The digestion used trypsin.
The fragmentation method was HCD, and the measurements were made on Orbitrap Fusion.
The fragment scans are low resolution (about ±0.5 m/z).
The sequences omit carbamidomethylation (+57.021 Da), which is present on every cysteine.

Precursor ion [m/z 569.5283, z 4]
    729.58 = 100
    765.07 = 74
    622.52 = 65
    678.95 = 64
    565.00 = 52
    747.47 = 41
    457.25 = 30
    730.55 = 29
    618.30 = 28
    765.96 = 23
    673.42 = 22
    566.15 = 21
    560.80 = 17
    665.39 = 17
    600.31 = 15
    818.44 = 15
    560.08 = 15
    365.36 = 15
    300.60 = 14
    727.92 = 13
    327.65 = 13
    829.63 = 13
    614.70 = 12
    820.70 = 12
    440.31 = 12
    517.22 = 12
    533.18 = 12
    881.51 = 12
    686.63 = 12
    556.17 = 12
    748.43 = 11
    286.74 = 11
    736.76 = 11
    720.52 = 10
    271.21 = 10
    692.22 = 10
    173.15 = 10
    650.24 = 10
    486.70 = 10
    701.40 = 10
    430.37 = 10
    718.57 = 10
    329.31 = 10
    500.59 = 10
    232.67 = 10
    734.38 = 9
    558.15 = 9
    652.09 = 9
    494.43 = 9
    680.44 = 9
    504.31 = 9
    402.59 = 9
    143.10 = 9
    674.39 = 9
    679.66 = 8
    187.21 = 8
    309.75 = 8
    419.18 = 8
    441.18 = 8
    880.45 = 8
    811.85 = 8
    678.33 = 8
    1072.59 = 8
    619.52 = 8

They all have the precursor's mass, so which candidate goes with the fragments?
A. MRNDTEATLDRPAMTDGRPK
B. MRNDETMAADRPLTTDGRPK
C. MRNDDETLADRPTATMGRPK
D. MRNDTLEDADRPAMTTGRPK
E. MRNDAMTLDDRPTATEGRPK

The answer is MRNDTEATLDRPAMTDGRPK, option A.

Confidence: near certain, 99%
Identified fragments:
457.25: y4+
286.74: y5++
673.42: y6+
565.00: y10++
622.52: y11++
678.95: y12++
729.58: y13++
765.07: y14++
829.63: y15++
1072.59: y19++
517.22: b4+
618.30: b5+
309.75: b5++
747.47: b6+
818.44: b7+
440.31: y4-NH3+
271.21: b2-NH3+
600.31: b5-H2O+
486.70: y13+++ or y9++
674.39: y6+ isotope
748.43: b6+ isotope